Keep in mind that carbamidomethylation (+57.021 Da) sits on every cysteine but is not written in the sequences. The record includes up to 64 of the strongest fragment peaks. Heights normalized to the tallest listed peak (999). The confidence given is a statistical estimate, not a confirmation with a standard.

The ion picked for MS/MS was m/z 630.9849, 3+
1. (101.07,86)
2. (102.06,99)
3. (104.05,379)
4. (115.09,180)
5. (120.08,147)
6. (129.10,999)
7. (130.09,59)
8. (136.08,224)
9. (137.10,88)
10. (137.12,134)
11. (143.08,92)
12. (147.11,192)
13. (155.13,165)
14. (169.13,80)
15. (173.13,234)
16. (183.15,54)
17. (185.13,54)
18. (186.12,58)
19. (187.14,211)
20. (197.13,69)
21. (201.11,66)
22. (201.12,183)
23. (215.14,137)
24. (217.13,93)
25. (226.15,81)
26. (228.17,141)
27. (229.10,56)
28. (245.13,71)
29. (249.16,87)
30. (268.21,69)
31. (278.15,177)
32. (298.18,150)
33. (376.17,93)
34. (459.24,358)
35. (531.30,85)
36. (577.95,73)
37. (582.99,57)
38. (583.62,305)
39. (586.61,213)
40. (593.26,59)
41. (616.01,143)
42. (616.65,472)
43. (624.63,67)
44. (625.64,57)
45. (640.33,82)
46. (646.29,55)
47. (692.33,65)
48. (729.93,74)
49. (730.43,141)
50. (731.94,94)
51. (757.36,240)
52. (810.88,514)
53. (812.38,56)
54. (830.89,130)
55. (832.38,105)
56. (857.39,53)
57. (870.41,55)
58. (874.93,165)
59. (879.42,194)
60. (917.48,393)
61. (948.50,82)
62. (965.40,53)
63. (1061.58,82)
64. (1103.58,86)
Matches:
1. (+43.01)-VKGDMDVSVPKVEGEMK (prob. 99%)
Molecular formula: C79H135N21O28S2; Theoretical neutral mass: 1889.9227 Da; Matched intensity: 44%; Protein: Neuroblast differentiation-associated protein AHNAK (AHNAK, Q09666); Taxon: Homo sapiens
Peak assignments: 147.11 (y(1) +K), 278.15 (y(2) +M), 593.26 (y(5) +EGE), 692.33 (y(6) +V), 917.48 (y(8) +PK), 459.24 (y(8)²⁺), 1103.58 (y(10) +SV), 810.88 (y(15)²⁺), 874.93 (y(16)²⁺ +K), 583.62 (y(16)³⁺), 143.08 (b(1) +(+43.01)-V), 129.10 (y(1)-H2O), 130.09 (y(1)-NH3), 115.09 (a(1)), 640.33 (internal PKVEGE), 102.06 (immonium E), 104.05 (immonium M)

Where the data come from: Origin (species): Homo sapiens. Sample details: material: cells; strain: 143B.TK- and its rho0 derivative (mixed); method: SILAC labelling, Q Exactive; silac mix: rho0 cells versus parental 143B.TK- cells. The proteins had been digested by trypsin. Fragmented by HCD.